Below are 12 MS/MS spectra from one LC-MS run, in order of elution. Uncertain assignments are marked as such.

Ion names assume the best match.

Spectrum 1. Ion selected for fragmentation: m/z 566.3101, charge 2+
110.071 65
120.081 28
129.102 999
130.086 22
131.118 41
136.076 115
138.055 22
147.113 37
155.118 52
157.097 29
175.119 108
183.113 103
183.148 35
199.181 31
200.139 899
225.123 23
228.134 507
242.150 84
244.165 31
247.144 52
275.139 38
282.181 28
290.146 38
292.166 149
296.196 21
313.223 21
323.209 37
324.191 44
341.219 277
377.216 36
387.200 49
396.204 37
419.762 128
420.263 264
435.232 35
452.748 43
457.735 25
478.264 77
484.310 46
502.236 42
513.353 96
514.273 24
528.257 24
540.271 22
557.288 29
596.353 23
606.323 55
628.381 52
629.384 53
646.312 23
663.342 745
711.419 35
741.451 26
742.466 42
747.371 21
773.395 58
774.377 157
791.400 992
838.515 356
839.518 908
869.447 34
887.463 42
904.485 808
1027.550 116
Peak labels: 175.119 = y1 | 200.139 = a2 | 228.134 = b2 | 242.150 = int(LQ) | 313.223 = a3 | 323.209 = b3-H2O | 324.191 = b3-NH3 | 341.219 = b3 | 377.216 = y3 | 387.200 = y7-H2O++ | 396.204 = y7++ | 452.748 = y8++ | 478.264 = y4 | 606.323 = y5 | 646.312 = y6-NH3 | 663.342 = y6 | 773.395 = y7-H2O | 774.377 = y7-NH3 | 791.400 = y7 | 887.463 = y8-NH3 | 904.485 = y8
Assignment: NLLQGQTTTR
Posterior probability: 0.99
Elemental formula: C46H82N16O17
Precursor mass error: +1.1 ppm
Bonds covered: 7 of 9
Precursor neutral mass: 1130.606 Da

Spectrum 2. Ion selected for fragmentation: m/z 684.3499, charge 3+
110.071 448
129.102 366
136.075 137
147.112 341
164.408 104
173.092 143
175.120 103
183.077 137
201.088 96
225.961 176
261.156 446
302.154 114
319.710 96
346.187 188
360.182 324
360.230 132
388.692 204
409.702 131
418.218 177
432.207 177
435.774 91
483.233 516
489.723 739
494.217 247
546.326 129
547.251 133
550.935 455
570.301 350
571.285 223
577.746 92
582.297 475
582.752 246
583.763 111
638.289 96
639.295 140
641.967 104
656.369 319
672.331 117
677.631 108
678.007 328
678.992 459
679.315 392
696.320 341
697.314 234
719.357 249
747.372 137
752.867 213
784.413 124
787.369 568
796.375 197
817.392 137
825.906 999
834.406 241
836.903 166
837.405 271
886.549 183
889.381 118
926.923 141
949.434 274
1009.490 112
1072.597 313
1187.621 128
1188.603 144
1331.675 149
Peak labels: 110.071 = H immonium | 129.102 = y1-H2O | 147.112 = y1 | 261.156 = y2 | 360.182 = b6++ | 388.692 = b7++ | 432.207 = b8++ | 483.233 = b4 | 489.723 = b9++ | 546.326 = y5 | 582.297 = b5 | 582.752 = b11++ | 639.295 = b12++ | 678.007 = precursor-H2O+++ | 696.320 = b13++ | 719.357 = b6 | 752.867 = b14++ | 784.413 = y15++ | 787.369 = b15-H2O++ | 796.375 = b15++ | 836.903 = b16-H2O++ | 837.405 = b16-NH3++ | 1072.597 = y10 | 1187.621 = y11 | 1331.675 = y13
Assignment: NRPDVHGSN(+0.98)GEINLSVVNK isolated at M+1
Posterior probability: 0.90
Elemental formula: C85H140N28O31
Bonds covered: 13 of 18
Precursor neutral mass: 2050.028 Da (M+1 peak)

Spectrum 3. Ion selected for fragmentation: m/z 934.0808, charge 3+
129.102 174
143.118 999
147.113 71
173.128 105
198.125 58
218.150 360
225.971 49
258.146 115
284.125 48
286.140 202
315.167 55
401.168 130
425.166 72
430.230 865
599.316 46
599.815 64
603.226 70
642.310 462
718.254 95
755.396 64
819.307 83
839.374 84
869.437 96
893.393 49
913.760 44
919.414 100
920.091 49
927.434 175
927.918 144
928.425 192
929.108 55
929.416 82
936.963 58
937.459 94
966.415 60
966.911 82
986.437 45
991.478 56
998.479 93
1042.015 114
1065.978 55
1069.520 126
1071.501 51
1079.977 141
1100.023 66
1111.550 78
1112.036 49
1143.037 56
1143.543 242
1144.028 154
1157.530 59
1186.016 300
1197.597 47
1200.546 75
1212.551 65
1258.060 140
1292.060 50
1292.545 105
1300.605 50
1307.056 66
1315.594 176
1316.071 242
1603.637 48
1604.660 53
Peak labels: 129.102 = y1-H2O | 143.118 = a1 | 147.113 = y1 | 218.150 = y2 | 258.146 = a2 | 284.125 = int(PDA) | 286.140 = b2 | 315.167 = y3-H2O | 401.168 = b3 | 425.166 = int(PDPD) | 430.230 = y4 | 599.316 = y11++ | 599.815 = y11++ 13C | 603.226 = b5 | 642.310 = y6 | 718.254 = b6 | 755.396 = y7 | 819.307 = b7 | 869.437 = y8 | 927.434 = y16++ | 966.415 = b16++ | 966.911 = b16++ 13C | 991.478 = y17++ | 998.479 = y9 | 1042.015 = y18++ | 1069.520 = y10 | 1079.977 = b18++ | 1186.016 = b20++ | 1200.546 = y21++ | 1258.060 = y22++ | 1292.060 = b22++ | 1307.056 = y23-NH3++ | 1603.637 = b13
Assignment: (+57.02)-IDDSDDTKPEEWDKAENIPDPDAK
Posterior probability: 0.40
Competing matches: ID(+57.02)DSDDTKPEEWDKAENIPDPDAK 0.15; none of these 0.45
Precursor neutral mass: 2799.221 Da

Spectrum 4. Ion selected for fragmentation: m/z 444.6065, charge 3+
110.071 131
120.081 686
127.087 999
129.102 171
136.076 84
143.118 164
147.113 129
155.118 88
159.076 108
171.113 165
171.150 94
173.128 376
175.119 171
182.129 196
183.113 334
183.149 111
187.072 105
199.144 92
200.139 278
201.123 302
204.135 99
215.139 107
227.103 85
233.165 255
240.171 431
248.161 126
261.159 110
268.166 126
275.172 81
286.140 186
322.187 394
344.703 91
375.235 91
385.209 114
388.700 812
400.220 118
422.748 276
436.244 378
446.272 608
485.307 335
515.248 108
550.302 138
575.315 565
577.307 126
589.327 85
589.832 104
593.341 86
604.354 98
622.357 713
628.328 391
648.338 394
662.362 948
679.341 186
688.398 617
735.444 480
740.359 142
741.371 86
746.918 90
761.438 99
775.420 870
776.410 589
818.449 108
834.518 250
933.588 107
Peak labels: no ion series assigned
Assignment: no confident match
Precursor neutral mass: 1330.798 Da

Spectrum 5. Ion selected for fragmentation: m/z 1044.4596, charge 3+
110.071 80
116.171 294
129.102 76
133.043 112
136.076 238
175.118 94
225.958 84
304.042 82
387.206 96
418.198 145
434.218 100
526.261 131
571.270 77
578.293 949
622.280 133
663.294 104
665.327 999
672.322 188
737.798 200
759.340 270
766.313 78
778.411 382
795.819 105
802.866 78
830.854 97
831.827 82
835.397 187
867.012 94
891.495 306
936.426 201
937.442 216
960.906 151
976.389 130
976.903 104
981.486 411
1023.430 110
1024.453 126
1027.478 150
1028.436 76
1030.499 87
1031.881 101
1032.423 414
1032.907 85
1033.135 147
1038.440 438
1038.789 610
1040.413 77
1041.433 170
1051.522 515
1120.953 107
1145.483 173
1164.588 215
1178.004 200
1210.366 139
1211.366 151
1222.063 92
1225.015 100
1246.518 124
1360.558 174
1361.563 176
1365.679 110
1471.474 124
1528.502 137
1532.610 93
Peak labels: 110.071 = H immonium | 129.102 = y1-H2O | 133.043 = C(cam) immonium | 136.076 = Y immonium | 387.206 = int(LC(+57.02)L) | 526.261 = y10++ | 578.293 = y6 | 622.280 = b6-H2O | 665.327 = y7 | 737.798 = b13-H2O++ | 759.340 = b7-H2O | 766.313 = b14-H2O++ | 778.411 = y8 | 891.495 = y9 | 1032.423 = b19-NH3++ | 1038.440 = precursor-H2O+++ | 1038.789 = precursor-NH3+++ | 1051.522 = y10 | 1120.953 = b20++ | 1145.483 = b10-NH3 | 1164.588 = y11 | 1178.004 = y22++ | 1225.015 = b22-H2O++ | 1246.518 = y23++ | 1360.558 = b12-NH3 | 1361.563 = b12-NH3 13C | 1365.679 = y13 | 1532.610 = b14-NH3
Assignment: QPEVADHPC(+57.02)QTNN(+0.98)GGC(+57.02)SNLC(+57.02)LLSPGGGYK
Posterior probability: 0.70
Competing matches: QPEVADHPC(+57.02)QTN(+0.98)NGGC(+57.02)SNLC(+57.02)LLSPGGGYK 0.15
Precursor neutral mass: 3130.357 Da

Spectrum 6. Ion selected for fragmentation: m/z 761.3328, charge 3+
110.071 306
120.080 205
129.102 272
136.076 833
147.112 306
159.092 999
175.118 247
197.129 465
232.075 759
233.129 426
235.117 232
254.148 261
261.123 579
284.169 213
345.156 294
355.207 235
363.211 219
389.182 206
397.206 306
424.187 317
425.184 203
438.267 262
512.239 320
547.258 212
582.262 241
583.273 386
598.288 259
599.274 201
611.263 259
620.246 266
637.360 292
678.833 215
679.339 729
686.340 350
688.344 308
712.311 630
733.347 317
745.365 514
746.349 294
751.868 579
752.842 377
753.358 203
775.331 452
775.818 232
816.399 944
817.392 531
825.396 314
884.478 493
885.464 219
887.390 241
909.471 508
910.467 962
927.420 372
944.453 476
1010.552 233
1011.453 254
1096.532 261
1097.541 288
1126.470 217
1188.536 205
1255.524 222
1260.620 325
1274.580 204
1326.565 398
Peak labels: 110.071 = H immonium | 120.080 = F immonium | 129.102 = y1-H2O | 147.112 = y1 | 159.092 = W immonium | 232.075 = b2 | 284.169 = y2 | 345.156 = b3 | 355.207 = y3 | 389.182 = int(LM(+15.99)Q) | 598.288 = y5 | 620.246 = b5 | 733.347 = b6 | 745.365 = y6 | 775.331 = y13++ | 816.399 = y7 | 887.390 = y15-NH3++ | 927.420 = y8-NH3 | 944.453 = y8 | 1274.580 = y11
Assignment: AC(+57.02)LM(+15.99)QIC(+57.02)N(+0.98)SGWQAFNEAHK
Posterior probability: 0.90
Elemental formula: C96H144N28O31S3
Precursor mass error: +2.2 ppm
Bonds covered: 12 of 18
Precursor neutral mass: 2280.977 Da

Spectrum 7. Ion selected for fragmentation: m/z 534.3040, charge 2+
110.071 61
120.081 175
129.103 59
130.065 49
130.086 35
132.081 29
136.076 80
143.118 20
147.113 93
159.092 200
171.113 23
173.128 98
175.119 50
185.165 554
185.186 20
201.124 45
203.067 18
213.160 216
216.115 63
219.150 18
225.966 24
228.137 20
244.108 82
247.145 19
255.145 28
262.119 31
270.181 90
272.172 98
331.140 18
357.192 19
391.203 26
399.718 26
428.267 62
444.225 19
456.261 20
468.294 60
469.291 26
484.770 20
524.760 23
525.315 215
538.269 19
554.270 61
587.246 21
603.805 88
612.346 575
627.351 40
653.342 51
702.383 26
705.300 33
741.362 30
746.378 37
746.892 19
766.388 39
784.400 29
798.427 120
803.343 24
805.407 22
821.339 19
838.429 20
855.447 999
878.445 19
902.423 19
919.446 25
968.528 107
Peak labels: 143.118 = int(LG-CO) | 159.092 = W immonium | 171.113 = int(LG) | 175.119 = y1 | 185.165 = a2 | 213.160 = b2 | 216.115 = int(GW-CO) | 244.108 = int(GW) | 255.145 = y2-NH3 | 270.181 = b3 | 272.172 = y2 | 331.140 = int(GWS) | 357.192 = int(LGW) | 391.203 = y7-NH3++ | 399.718 = y7++ | 428.267 = a4 | 444.225 = int(LGWS) | 456.261 = b4 | 468.294 = y4 | 484.770 = y9++ | 525.315 = y5 | 612.346 = y6 | 798.427 = y7 | 838.429 = y8-NH3 | 855.447 = y8 | 968.528 = y9
Assignment: VLGWSGPVPR
Posterior probability: 0.99
Elemental formula: C50H78N14O12
Precursor mass error: +1.0 ppm
Bonds covered: 8 of 9
Precursor neutral mass: 1066.593 Da

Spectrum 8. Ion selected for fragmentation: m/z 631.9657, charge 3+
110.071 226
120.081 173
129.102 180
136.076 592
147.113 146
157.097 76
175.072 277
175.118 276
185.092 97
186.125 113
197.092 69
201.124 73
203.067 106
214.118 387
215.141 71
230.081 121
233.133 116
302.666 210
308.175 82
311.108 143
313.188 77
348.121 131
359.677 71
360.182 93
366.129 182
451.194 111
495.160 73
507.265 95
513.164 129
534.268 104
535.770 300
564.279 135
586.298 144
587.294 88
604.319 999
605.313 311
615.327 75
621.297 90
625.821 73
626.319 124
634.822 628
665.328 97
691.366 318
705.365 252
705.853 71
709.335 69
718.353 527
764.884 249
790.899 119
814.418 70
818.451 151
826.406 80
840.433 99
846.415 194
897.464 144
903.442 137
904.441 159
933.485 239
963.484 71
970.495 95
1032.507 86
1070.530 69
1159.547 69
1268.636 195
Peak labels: 110.071 = H immonium | 120.081 = F immonium | 136.076 = Y immonium | 175.072 = a2 | 175.118 = y1 | 203.067 = b2 | 302.666 = y5++ | 311.108 = int(YM(+15.99)) | 348.121 = b3-H2O | 366.129 = b3 | 451.194 = int(PTHD) | 495.160 = b4-H2O | 507.265 = y4 | 513.164 = b4 | 535.770 = y9++ | 564.279 = int(PTHDL) | 586.298 = y10++ | 587.294 = y5-NH3 | 604.319 = y5 | 625.821 = y11-H2O++ | 626.319 = y11-NH3++ | 634.822 = y11++ | 665.328 = int(PTHDLT) | 691.366 = y12++ | 705.365 = y6 | 764.884 = y13++ | 814.418 = y14-CH4SO++ | 818.451 = y7 | 846.415 = y14++ | 933.485 = y8 | 1070.530 = y9 | 1268.636 = y11
Assignment: DSYM(+15.99)IPTHDLTPGQFR
Posterior probability: 0.99
Elemental formula: C83H124N22O27S
Precursor mass error: +1.4 ppm
Bonds covered: 12 of 15
Precursor neutral mass: 1892.875 Da

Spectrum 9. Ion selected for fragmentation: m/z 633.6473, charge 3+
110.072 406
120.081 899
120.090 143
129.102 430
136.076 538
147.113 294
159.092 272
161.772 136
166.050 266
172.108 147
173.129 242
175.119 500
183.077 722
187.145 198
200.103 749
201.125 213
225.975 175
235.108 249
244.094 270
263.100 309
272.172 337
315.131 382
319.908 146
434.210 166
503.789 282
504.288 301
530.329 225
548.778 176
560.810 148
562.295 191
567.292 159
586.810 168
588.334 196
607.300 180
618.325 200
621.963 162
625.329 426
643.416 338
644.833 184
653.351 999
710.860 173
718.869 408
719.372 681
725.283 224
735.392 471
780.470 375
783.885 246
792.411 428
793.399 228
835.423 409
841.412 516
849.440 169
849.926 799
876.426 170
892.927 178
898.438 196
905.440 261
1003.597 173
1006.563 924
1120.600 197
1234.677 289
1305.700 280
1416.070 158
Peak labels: 110.072 = H immonium | 120.081 = F immonium | 172.108 = a2 | 175.119 = y1 | 183.077 = b2-NH3 | 200.103 = b2 | 244.094 = int(QD) | 315.131 = b3 | 503.789 = y8++ | 504.288 = y8++ 13C | 530.329 = y4 | 560.810 = y9++ | 643.416 = y5 | 644.833 = y11-NH3++ | 653.351 = y11++ | 718.869 = y12++ | 719.372 = int(PEHLEL) | 780.470 = y6 | 783.885 = y13-NH3++ | 792.411 = y13++ | 841.412 = y14-NH3++ | 849.926 = y14++ | 905.440 = y15-NH3++ | 1006.563 = y8 | 1120.600 = y9 | 1234.677 = y10 | 1305.700 = y11
Assignment: AQDFMANNPEHLELLR isolated at M+1
Posterior probability: 0.99
Elemental formula: C82H128N24O26S
Bonds covered: 11 of 15
Precursor neutral mass: 1897.920 Da (M+1 peak)

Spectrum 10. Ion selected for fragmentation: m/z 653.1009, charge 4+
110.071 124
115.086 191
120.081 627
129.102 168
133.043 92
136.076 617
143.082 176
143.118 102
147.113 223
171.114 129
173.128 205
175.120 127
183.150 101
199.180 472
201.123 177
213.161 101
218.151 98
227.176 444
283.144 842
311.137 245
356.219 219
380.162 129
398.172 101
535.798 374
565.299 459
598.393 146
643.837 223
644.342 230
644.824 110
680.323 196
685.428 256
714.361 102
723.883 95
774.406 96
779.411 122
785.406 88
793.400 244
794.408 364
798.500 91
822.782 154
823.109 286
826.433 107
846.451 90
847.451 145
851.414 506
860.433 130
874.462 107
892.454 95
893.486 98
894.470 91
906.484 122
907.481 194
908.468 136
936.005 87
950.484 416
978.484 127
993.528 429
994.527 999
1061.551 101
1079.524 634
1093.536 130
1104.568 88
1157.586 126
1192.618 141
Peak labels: 110.071 = H immonium | 115.086 = a2 | 120.081 = F immonium | 129.102 = y1-H2O | 133.043 = C(cam) immonium | 143.082 = b2 | 147.113 = y1 | 201.123 = y2-NH3 | 218.151 = y2 | 598.393 = y6 | 685.428 = y7 | 798.500 = y8 | 822.782 = y23+++ | 846.451 = y24+++ | 1093.536 = b11-NH3 | 1104.568 = y21-NH3++
Assignment: AALQAFHGEGKPIGLC(+57.02)C(+57.02)ISPVLAAK isolated at M+1
Posterior probability: 0.90
Elemental formula: C116H190N32O32S2
Bonds covered: 7 of 24
Precursor neutral mass: 2608.374 Da (M+1 peak)

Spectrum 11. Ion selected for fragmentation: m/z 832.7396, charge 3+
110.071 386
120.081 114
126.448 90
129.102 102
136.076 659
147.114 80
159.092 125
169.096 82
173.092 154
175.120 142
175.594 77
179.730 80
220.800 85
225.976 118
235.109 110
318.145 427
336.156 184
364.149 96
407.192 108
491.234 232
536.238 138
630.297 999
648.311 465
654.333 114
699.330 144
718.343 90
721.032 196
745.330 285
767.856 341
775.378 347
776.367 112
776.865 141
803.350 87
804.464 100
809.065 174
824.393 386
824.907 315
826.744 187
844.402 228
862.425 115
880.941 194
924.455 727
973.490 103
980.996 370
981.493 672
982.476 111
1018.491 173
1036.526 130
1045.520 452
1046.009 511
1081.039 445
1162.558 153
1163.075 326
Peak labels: 110.071 = H immonium | 120.081 = F immonium | 136.076 = Y immonium | 173.092 = b2 | 175.120 = y1 | 235.109 = int(YA) | 318.145 = b3-H2O | 336.156 = b3 | 364.149 = int(YAE) | 407.192 = b4 | 491.234 = y8++ | 536.238 = b5 | 630.297 = y5-H2O | 648.311 = y5 | 699.330 = y12++ | 718.343 = b7-H2O | 721.032 = y19+++ | 745.330 = y6 | 767.856 = y13++ | 775.378 = y20+++ | 809.065 = y21+++ | 824.393 = y14++ | 826.744 = precursor-H2O+++ | 844.402 = y7 | 880.941 = y15++ | 924.455 = y16++ | 973.490 = b18++ | 980.996 = y17++ | 981.493 = y17++ 13C | 1036.526 = y18-H2O++ | 1045.520 = y18++ | 1081.039 = y19++ | 1162.558 = y20++
Assignment: ATYAELSILHSDTLHVD(-18.01)PDNFR
Posterior probability: 0.60
Competing matches: ATYAELSILHSDTLHVDPD(-18.01)NFR 0.25
Precursor neutral mass: 2495.197 Da

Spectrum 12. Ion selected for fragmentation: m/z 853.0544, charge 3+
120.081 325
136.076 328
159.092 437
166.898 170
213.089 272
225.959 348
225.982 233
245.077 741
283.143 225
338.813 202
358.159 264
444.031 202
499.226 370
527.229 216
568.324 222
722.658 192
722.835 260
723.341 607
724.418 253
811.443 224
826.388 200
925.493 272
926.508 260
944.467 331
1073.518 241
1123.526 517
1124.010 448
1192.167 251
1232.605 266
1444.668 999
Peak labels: 120.081 = F immonium | 159.092 = W immonium | 213.089 = int(PD) | 245.077 = b2 | 358.159 = b3 | 568.324 = y4 | 722.835 = y12++ | 724.418 = y6 | 811.443 = y7 | 925.493 = y8 | 1232.605 = y10 | 1444.668 = y12
Assignment: DELSAAPDAGWPDC(+57.02)FNSGVFVFR
Posterior probability: 0.90
Elemental formula: C115H161N29O36S
Precursor mass error: +1.3 ppm
Bonds covered: 8 of 22
Precursor neutral mass: 2556.141 Da

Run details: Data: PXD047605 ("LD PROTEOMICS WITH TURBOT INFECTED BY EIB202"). The sample material stems from Scophthalmus maximus. Recorded for this sample: material: liver lipid droplets; time: 48 hours post-injection; treatment: PBS injection (control). Protein cleavage by trypsin. Fragmentation by HCD; spectra measured on Q Exactive HF.